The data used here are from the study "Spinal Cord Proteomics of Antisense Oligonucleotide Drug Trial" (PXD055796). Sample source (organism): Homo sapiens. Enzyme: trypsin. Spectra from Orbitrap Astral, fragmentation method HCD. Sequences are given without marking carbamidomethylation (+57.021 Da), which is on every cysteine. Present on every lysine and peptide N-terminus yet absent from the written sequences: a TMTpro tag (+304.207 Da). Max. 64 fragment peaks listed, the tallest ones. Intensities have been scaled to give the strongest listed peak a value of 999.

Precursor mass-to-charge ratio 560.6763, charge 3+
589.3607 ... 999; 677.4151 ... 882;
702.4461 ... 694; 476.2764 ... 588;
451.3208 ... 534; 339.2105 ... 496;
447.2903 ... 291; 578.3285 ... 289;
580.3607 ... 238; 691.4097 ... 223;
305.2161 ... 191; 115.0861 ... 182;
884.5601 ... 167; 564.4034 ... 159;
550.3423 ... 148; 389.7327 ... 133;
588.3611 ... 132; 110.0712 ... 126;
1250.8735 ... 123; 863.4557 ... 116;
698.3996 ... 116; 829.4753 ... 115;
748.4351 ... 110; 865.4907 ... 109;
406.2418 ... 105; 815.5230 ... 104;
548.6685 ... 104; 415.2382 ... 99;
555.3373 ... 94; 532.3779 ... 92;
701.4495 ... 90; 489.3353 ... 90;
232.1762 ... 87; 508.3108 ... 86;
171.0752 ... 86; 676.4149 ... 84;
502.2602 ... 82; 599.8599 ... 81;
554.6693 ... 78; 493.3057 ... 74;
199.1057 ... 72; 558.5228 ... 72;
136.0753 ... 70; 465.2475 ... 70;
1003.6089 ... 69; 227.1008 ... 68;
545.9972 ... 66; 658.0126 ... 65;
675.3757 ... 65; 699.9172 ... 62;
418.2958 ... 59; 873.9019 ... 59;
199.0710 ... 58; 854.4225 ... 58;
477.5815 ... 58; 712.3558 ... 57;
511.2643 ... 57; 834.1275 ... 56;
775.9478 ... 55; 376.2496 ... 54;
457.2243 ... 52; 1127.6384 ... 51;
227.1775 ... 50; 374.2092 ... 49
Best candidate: GNIIISTPEK, probability 0.99
Elemental formula: C63[13C]14H132N14[15N]4O22 | Calculated mass: 1679.0115 Da | Bond coverage: 8 of 9 | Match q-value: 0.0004 | Source protein: U5 small nuclear ribonucleoprotein 200 kDa helicase (SNRNP200, O75643) | Taxon: Homo sapiens | Measured neutral mass: 1679.007 Da | Order taken from the database: G1-N2
Annotated peaks: 451.3208 y1; 580.3607 y2; 677.4151 y3; 339.2105 y3++; 389.7327 y4++; 865.4907 y5; 476.2764 b2; 589.3607 b3; 702.4461 b4; 815.5230 b5; 1003.6089 b7; 884.5601 b6-H2O; 554.6693 parent-H2O+++; 199.1057 int TP; 227.1008 int PE; 305.2161 whole tag